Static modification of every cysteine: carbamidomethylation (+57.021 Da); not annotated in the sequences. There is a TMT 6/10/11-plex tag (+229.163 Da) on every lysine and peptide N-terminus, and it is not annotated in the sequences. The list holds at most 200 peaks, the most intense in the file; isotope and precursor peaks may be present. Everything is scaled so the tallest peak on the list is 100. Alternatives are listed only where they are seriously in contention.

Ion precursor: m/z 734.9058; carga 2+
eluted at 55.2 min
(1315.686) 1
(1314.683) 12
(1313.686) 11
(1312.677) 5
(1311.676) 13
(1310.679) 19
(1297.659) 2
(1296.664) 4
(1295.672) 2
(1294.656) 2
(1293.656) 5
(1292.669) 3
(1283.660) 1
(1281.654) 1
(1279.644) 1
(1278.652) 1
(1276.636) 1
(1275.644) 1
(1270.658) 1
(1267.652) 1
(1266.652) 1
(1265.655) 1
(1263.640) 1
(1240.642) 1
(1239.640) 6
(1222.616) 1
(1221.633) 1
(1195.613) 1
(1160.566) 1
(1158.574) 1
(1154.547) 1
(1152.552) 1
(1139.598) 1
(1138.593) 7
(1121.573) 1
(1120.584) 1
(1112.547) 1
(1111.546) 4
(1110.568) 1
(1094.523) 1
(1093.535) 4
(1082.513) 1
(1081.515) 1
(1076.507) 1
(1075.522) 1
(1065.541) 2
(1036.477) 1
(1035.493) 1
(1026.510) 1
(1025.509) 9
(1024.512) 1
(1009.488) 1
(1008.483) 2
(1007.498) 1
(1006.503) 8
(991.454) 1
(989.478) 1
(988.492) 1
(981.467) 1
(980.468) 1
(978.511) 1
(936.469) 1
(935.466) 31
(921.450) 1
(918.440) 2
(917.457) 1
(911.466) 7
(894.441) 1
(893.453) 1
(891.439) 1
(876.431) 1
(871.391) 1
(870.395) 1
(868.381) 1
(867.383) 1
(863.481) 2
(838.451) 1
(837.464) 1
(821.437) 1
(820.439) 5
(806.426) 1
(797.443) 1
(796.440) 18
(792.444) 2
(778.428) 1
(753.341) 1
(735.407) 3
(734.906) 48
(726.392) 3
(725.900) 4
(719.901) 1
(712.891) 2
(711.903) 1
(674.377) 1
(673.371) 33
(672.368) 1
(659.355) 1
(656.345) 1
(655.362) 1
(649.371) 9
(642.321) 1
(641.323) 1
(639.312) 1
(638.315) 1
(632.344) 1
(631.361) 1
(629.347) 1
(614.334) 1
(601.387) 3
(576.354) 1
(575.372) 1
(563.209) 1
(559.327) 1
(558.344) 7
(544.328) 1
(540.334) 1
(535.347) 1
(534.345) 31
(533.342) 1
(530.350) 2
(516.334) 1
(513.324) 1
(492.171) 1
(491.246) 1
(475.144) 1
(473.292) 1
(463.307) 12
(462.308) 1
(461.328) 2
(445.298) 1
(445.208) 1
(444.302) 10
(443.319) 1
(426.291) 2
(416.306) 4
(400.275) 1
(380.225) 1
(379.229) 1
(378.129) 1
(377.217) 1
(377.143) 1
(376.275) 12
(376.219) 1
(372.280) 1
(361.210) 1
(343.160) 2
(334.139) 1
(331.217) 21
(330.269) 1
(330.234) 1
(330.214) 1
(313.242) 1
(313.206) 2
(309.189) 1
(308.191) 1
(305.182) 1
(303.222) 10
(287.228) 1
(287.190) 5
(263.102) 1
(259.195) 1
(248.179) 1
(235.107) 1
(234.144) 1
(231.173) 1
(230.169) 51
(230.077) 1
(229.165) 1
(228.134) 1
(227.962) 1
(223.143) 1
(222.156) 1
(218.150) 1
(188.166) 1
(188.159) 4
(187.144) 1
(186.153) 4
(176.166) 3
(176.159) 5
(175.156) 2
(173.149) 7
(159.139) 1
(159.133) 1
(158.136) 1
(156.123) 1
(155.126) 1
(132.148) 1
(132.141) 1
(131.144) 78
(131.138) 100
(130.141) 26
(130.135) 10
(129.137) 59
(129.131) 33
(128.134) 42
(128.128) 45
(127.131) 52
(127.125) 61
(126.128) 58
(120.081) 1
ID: TLNDFDASK (secure, 99%)
Modifications: only the fixed ones | Calculated mass: 1467.7975 Da | Error: -0.3 ppm | Bonds covered: 8 of 8 | Precursor neutral mass: 1467.797 Da
Fragment ions: Imm-F = 120.081, reporter ion = 126.128, reporter ion = 127.125, reporter ion = 127.131, reporter ion = 128.128, reporter ion = 128.134, reporter ion = 129.131, reporter ion = 129.137, reporter ion = 130.135, reporter ion = 130.141, reporter ion = 131.138, reporter ion = 131.144, reporter ion iso1 = 132.141, reporter ion iso1 = 132.148, int LN = 228.134, int ND = 230.077, whole tag = 230.169, whole tag iso1 = 231.173, int DF-CO = 235.107, int DF = 263.102, a1 = 303.222, b1 = 331.217, int FDA = 334.139, int LND = 343.160, y1 = 376.275, int NDF = 377.143, int DFD = 378.129, a2 = 416.306, b2-H2O = 426.291, b2 = 444.302, y2-H2O = 445.298, y2 = 463.307, int NDFD = 492.171, y3-H2O = 516.334, a3 = 530.350, y3 = 534.345, y3 iso1 = 535.347, b3-H2O = 540.334, b3 = 558.344, y4-H2O = 631.361, y4-NH3 = 632.344, y4 = 649.371, b4-H2O = 655.362, b4-NH3 = 656.345, b4 = 673.371, b4 iso1 = 674.377, p-H2O 2+ = 725.900, p-NH3 2+ = 726.392, p 2+ = 734.906, p 2+ iso1 = 735.407, y5-H2O = 778.428, a5 = 792.444, y5 = 796.440, y5 iso1 = 797.443, b5 = 820.439, b5 iso1 = 821.437, y6-H2O = 893.453, y6-NH3 = 894.441, y6 = 911.466, b6-H2O = 917.457, b6-NH3 = 918.440, b6 = 935.466, b6 iso1 = 936.469, a7 = 978.511, b7-H2O = 988.492, b7-NH3 = 989.478, b7 = 1006.503, b7 iso1 = 1007.498, y7-NH3 = 1008.483, y7-NH3 iso1 = 1009.488, y7 = 1025.509, y7 iso1 = 1026.510, a8 = 1065.541, b8-H2O = 1075.522, b8-NH3 = 1076.507, b8 = 1093.535, y8-H2O = 1120.584, y8-NH3 = 1121.573, y8 = 1138.593, y8 iso1 = 1139.598

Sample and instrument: The sample originates from Drosophila melanogaster. Recorded for this sample: material: embryos; time: 18-24 h after egg laying; extract: anti-HA immunoprecipitation; mixed conditions: BRWD3-HA IP and Oregon-R control IP, 3 replicates each. The protease used was trypsin. Instrument used: Orbitrap Fusion. Fragmentation used: HCD.